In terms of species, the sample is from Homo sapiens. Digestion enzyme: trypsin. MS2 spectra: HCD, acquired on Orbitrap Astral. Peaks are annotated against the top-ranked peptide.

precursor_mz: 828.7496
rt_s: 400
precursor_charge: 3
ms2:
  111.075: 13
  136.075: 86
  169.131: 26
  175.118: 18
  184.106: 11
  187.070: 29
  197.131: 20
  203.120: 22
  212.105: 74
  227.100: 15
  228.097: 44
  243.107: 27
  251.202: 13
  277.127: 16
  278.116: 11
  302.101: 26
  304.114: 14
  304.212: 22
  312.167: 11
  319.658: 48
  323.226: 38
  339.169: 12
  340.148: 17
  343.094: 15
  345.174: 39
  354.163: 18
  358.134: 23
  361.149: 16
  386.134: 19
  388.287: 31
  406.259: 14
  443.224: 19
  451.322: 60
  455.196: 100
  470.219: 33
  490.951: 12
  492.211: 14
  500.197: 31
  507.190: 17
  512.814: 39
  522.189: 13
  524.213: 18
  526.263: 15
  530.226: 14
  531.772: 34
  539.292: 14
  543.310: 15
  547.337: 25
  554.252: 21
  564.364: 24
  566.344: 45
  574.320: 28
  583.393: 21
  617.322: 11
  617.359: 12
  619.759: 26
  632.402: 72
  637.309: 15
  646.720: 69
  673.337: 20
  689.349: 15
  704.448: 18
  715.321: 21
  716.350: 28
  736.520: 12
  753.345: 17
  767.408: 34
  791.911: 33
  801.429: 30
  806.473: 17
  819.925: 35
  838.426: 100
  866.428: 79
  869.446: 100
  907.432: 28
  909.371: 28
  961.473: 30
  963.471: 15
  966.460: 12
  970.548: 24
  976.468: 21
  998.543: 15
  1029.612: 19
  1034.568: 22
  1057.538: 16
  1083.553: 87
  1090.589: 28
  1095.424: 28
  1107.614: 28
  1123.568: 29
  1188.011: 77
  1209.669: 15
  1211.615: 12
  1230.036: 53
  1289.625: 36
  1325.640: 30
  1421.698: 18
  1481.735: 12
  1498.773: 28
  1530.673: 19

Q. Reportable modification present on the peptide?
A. Yes; a TMTpro tag on the N-terminus, oxidation on M2 and a TMTpro tag on K17.

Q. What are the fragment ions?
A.
m/z 451.322: y1
m/z 566.344: y2
m/z 869.446: y5
m/z 1083.553: y7
m/z 1211.615: y8
m/z 1325.640: y9
m/z 753.345: b4
m/z 866.428: b5
m/z 963.471: b6
m/z 574.320: b3-CH4SO
m/z 689.349: b4-CH4SO
m/z 539.292: a2

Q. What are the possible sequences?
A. (+304.21)-DM(+15.99)ADLPVPNQDVTSDDK(+304.21)
Confidence in the match: 99%
Next best: none found

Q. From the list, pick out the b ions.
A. b4, b5 and b6.

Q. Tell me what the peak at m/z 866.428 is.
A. m/z 866.428 corresponds to b5, i.e. the first 5 residues (DMADL), charge 1+.

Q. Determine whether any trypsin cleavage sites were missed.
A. No, none.